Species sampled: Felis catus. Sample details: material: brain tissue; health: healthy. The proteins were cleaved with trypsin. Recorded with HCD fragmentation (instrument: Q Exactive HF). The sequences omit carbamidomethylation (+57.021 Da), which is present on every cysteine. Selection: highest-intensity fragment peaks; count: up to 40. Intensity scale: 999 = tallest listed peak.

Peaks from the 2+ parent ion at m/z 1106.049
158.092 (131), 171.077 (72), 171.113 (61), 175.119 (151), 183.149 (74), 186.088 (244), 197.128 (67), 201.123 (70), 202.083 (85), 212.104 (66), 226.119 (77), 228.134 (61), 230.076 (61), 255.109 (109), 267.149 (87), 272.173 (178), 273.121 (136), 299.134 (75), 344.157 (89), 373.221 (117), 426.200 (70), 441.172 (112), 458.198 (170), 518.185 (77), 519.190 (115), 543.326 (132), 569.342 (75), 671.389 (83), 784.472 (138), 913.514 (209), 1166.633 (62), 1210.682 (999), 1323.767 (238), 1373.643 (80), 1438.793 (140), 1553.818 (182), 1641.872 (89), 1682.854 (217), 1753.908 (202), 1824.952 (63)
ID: NASNAAEDDLPTVELQGLTPR
Match confidence: 99%
Chemical formula: C92H151N27O36 | Monoisotopic mass: 2210.0815 Da | Matched intensity: 78% | Protein: Transglutaminase-like domain-containing protein (F13A1, A0ABI7ZQ87) | Measured neutral mass: 2210.083 Da
Peaks accounted for: 175.119 y1 +R; 272.173 y2 +P; 373.221 y3 +T; 543.326 y5 +GL; 671.389 y6 +Q; 784.472 y7 +L; 913.514 y8 +E; 1210.682 y11 +PTV; 1323.767 y12 +L; 1438.793 y13 +D; 1553.818 y14 +D; 1682.854 y15 +E; 1753.908 y16 +A; 1824.952 y17 +A; 186.088 b2 +NA; 273.121 b3 +S; 458.198 b5 +NA; 255.109 b3-H2O; 441.172 b5-NH3; 158.092 a2; 171.113 GL internal; 201.123 TV internal; 202.083 SN internal; 344.157 ASNA internal